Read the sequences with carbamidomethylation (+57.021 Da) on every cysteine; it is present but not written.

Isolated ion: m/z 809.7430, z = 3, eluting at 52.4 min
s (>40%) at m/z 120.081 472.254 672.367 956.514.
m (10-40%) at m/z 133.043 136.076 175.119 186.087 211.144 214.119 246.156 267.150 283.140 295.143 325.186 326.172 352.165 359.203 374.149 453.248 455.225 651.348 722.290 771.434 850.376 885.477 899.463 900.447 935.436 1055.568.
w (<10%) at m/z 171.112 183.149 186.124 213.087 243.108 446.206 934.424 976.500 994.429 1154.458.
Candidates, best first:
#1 VNCYGQPTPLNQVANVSIPEAR - 99%
PTMs: only the fixed ones
Explained intensity: 68%
From protein: Ribosome-recycling factor (frr, S6A1F4)
Residues: 42-63
Order not shown by the fragments: V1-N2, Y4-Q6, P7-V13, S17-I18, P19-E20
Assigned peaks: Imm-C(cam) 133.04, Imm-Y 136.08, int VA 171.11, y1+ 175.12, int PL-CO 183.15, int GQ 186.09, a2+ 186.12, int PL 211.14, b2+ 214.12, int NQ 243.11, y2+ 246.16, int GQP 283.14, int PLN 325.19, b3+ 374.15, int YGQP 446.21, int PLNQ 453.25, y4-NH3+ 455.23, y4+ 472.25, int PTPLNQ 651.35, y6+ 672.37, b6+ 722.29, y7+ 771.43, y8+ 885.48, y9+ 956.51
Probably co-isolated: FFGICGSPSMECVK [z=2] - b2+ 295.14, b3+ 352.17, y7+ 850.38, y9+ 994.43, y10+ 1154.46

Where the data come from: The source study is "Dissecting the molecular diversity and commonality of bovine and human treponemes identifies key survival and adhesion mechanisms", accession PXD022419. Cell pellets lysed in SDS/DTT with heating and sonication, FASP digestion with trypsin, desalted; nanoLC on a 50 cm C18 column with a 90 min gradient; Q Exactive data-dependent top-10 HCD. Cleavage enzyme: trypsin. MS instrument: Q Exactive.